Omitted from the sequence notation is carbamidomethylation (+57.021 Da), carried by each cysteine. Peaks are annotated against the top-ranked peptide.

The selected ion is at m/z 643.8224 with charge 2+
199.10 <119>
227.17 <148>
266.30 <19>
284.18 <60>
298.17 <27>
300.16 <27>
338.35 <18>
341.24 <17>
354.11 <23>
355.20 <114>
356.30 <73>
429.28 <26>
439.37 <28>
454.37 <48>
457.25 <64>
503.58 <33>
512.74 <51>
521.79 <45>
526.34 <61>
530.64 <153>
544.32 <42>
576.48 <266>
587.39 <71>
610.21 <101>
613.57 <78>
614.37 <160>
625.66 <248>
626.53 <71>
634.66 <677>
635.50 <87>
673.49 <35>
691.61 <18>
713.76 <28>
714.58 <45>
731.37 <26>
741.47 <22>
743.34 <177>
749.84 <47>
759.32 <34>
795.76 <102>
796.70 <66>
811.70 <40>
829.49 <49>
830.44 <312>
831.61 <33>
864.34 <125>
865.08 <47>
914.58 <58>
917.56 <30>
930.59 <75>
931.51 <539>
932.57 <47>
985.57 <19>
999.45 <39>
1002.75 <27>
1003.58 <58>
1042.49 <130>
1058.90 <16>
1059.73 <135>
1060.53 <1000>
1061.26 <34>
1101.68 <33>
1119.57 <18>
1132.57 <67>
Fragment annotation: {"y9": 1060.53, "precursor-H2O++": 634.66, "y8": 931.51, "y7": 830.44, "y6": 743.34, "y5": 614.37, "y9++": 530.64, "b2": 227.17, "y9-H2O": 1042.49, "a2": 199.10, "y3": 355.20, "b3": 356.30, "y10++": 587.39, "b10": 1132.57, "b5-H2O": 526.34, "y2": 284.18, "b9": 1003.58, "y4": 454.37, "b5": 544.32, "b6": 673.49, "y7 M+1": 831.61, "b4-H2O": 439.37, "a4": 429.28, "b9-H2O": 985.57}
Best hit: LIETSECVAEK[+8.0142], 99%
Mods: a heavy SILAC label on K11
Share of listed intensity explained: 64%
Source protein: N5-carboxyaminoimidazole ribonucleotide synthase (purK, Q99V32)
Location: 174-184
Taxon: Staphylococcus aureus
Observed mass: 1285.630 Da

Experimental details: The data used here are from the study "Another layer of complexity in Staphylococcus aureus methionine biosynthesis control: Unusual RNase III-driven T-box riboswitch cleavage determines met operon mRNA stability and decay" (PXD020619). This one is from Staphylococcus aureus subsp. aureus str. Newman. Conditions of this sample: strain: Newman; material: cells; medium: chemically defined medium without methionine; treatment: methionine addition after methionine deprivation; dose: 10 mM methionine. Proteins were digested with trypsin. The fragment scans are low resolution (about ±0.5 m/z).